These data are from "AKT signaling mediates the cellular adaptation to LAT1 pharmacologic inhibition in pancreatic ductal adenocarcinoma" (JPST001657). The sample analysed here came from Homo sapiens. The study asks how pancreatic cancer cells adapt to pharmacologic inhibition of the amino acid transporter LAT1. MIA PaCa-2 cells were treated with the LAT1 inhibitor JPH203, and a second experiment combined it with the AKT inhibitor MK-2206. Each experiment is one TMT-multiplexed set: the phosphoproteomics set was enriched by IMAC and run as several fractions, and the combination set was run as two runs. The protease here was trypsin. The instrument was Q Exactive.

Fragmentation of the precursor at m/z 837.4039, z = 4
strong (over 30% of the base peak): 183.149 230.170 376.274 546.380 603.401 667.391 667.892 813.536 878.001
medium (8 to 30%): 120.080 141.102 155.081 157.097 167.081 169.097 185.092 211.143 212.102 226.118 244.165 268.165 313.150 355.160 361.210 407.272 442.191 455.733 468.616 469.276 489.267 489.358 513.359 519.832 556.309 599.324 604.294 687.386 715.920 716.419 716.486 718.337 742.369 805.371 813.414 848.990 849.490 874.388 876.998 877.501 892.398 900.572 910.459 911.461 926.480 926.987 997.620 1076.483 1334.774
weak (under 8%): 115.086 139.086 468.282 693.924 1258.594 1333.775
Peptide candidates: {"(+229.16)-MQN(+0.98)NS(+79.97)SPSISPNTSFTSDGSPSPLGGIK(+229.16)": "85%", "none of these": "15%"}
Elemental formula: C133[13C]8H227N34[15N]2O53PS
Precursor mass error: +0.7 ppm
Share of listed intensity explained: 40%
Cleavages seen: 12 of 27
Source protein: 5'-3' exoribonuclease 2 (XRN2, Q9H0D6)
Taxon: Homo sapiens
Precursor neutral mass: 3345.586 Da
Labelled peaks:
m/z 120.080: imm F
m/z 230.170: cleaved tag
m/z 268.165: internal-PLG
m/z 313.150: internal-PNT
m/z 361.210: b1
m/z 376.274: y1
m/z 407.272: y6++
m/z 489.267: b2
m/z 489.358: y2
m/z 546.380: y3
m/z 603.401: y4
m/z 604.294: b3
m/z 716.486: y5
m/z 718.337: b4
m/z 813.536: y6
m/z 874.388: b6-H3PO4
m/z 900.572: y7
m/z 997.620: y8
m/z 1258.594: b10-H3PO4